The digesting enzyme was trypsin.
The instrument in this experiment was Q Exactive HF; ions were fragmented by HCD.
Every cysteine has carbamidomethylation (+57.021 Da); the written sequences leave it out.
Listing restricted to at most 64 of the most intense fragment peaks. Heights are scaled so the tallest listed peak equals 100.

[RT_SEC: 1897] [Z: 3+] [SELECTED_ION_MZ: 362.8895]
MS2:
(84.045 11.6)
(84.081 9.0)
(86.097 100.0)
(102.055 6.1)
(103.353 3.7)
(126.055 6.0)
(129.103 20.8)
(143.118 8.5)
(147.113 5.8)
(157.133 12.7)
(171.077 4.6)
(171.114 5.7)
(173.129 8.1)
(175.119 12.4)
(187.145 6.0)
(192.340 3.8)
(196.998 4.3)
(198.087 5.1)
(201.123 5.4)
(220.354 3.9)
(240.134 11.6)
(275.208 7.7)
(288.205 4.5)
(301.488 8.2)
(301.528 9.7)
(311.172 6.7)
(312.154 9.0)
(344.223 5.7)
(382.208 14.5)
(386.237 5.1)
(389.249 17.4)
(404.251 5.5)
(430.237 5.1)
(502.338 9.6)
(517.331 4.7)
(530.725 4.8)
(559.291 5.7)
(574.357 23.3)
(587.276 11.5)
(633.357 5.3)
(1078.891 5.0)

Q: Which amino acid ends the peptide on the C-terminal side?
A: Lysine, i.e. K.

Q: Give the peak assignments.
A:
y1 +K 147.113
y2 +K 275.208
y3 +E 404.251
y4 +L 517.331
y5 +G 574.357
y6++ +L 344.223
y1-H2O 129.103
y3-H2O 386.237
b2-H2O 198.087
b3-H2O 311.172
b3-NH3 312.154
b4-H2O 382.208
int LG-CO 143.118
int LG 171.114
int SL-CO 173.129
int SL 201.123
Imm-E-H2O 84.045
Imm-K-NH3 84.081
Imm-L/I 86.097
Imm-E 102.055

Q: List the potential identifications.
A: QSLALGLEKK [99%]

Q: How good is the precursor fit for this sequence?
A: Theoretical m/z = 362.8888, thus error = +2.0 ppm.

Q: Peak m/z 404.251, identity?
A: m/z 404.251: y3, the last 3 residues (EKK), charge 1+.

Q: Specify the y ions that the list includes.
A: y1, y2, y3, y4, y5 and y6.

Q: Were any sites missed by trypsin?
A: 1 skipped, after K9.